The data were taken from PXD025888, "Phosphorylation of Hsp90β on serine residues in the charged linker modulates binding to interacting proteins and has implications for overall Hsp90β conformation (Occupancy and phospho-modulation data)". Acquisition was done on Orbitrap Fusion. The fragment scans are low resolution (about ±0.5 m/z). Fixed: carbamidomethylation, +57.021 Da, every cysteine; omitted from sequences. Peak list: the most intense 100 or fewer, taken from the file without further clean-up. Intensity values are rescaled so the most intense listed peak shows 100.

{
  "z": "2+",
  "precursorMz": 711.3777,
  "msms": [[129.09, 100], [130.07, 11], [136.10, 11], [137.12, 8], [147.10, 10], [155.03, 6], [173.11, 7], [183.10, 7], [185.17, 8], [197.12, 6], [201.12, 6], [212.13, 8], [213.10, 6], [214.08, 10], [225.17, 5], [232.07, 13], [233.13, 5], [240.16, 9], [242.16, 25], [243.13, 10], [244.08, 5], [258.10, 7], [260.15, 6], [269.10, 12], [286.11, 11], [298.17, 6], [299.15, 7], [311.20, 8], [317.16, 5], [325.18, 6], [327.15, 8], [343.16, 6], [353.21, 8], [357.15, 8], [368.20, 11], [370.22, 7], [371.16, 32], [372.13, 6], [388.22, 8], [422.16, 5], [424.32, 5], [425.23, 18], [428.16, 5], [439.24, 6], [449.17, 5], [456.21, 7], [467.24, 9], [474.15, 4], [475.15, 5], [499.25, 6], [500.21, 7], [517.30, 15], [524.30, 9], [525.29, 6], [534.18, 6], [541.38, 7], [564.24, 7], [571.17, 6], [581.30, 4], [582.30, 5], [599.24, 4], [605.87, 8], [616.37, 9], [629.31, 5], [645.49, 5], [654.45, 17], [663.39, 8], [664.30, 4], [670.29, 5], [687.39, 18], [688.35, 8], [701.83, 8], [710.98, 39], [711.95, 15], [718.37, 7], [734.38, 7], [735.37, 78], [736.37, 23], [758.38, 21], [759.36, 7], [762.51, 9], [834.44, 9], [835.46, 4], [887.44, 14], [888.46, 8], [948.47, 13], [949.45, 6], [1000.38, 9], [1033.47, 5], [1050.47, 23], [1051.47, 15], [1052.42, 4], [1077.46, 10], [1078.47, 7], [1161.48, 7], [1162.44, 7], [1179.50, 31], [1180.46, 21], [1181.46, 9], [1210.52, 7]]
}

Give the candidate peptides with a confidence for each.
SGSLENVPNVGVNK(+8)
Conf.: 0.99

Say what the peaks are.
* 155.03 = y1
* 269.10 = y2
* 368.20 = y3
* 425.23 = y4
* 524.30 = y5
* 735.37 = y7
* 834.44 = y8
* 948.47 = y9
* 1077.46 = y10
* 232.07 = b3
* 474.15 = b5
* 687.39 = b7
* 718.37 = y7-NH3
* 214.08 = b3-H2O
* 327.15 = b4-H2O
* 456.21 = b5-H2O
* 571.17 = b6-NH3
* 670.29 = b7-NH3
* 317.16 = a4
* 688.35 = b7 isotope
* 736.37 = y7 isotope
* 835.46 = y8 isotope
* 949.45 = y9 isotope
* 1078.47 = y10 isotope

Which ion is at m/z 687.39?
Peak at m/z 687.39, assigned b7: the first 7 residues (SGSLENV), charge 1+.

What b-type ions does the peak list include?
b3, b5 and b7.

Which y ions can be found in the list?
y1, y2, y3, y4, y5, y7, y8, y9 and y10.